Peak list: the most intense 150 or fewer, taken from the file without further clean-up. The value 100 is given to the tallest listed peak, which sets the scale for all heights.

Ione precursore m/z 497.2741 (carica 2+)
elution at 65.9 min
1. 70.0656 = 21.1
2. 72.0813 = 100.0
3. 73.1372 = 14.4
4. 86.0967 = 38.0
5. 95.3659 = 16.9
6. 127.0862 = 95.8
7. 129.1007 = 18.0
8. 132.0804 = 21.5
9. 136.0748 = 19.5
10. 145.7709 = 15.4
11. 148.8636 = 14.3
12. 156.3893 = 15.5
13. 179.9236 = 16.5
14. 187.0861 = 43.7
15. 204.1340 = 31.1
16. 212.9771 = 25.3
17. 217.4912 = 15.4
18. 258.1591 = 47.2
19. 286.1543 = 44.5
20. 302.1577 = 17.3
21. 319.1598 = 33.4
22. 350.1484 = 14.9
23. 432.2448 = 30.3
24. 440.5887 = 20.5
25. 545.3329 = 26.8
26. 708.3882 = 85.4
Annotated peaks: 72.0813: Imm-V, 86.0967: Imm-L/I, 129.1007: y1-18, 136.0748: Imm-Y, 204.1340: y2, 258.1591: a2, 286.1543: b2, 319.1598: y3, 350.1484: internal WY, 432.2448: y4, 545.3329: y5, 708.3882: y6
Matches: {"VWYLLDGK": 0.99}
Theoretical neutral mass: 992.5331 Da
Error: +0.5 ppm
Share of listed intensity explained: 58%
Bonds covered: 5 of 7
From protein: Large ribosomal subunit protein uL13m (MRPL13, Q3SYS1)
Position in protein: 17-24
Organism: Bos taurus
Precursor neutral mass: 992.534 Da
Stretches of unproven order: V1-W2, G7-K8

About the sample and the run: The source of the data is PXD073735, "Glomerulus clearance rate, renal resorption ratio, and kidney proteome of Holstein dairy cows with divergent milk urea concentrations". Organism: Bos taurus. The sample: strain: German Holstein; material: kidney cortex and medulla; medium: total mixed ration, 15% crude protein. The peptides come from proteins digested with trypsin. Source instrument: Q Exactive HF.